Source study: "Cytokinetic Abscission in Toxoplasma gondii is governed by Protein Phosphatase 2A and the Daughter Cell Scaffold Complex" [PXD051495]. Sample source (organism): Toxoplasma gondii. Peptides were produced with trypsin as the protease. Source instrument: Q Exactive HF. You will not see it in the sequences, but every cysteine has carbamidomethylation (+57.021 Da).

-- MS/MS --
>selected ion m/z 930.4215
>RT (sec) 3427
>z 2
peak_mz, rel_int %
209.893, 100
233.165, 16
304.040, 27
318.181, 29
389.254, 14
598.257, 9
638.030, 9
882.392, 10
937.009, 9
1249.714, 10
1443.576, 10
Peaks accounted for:
- 233.17: a2
- 318.18: b3
- 1443.58: y12
Best candidate: IFGVVEDDEDNM(ox)AYVK, 0.60